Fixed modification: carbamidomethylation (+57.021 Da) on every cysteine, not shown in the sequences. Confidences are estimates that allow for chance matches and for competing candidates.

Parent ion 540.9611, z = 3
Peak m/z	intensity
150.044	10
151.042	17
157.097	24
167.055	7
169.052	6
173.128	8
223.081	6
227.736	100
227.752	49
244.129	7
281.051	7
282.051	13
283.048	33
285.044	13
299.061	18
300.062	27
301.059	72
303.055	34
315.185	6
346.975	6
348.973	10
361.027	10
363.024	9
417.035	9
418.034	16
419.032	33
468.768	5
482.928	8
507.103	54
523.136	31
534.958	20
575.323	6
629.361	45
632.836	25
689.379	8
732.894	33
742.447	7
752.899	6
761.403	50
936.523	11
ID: VGSLDNVGHLPAGGTVK
How sure: almost certain, 99%
Theoretical neutral mass: 1619.8631 Da
Precursor error: -1.0 ppm
Bond coverage: 8 of 16
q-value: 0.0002
Precursor neutral mass: 1619.861 Da
Peak assignments: 157.097 is b2; 244.129 is b3; 315.185 is y7(2+); 468.768 is y10(2+); 534.958 is precursor-H2O(3+); 575.323 is y12(2+); 629.361 is y7; 632.836 is y13(2+); 689.379 is y14(2+); 732.894 is y15(2+); 742.447 is y8; 761.403 is y16(2+); 936.523 is y10

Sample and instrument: enzyme=trypsin. Fragmentation was carried out by HCD.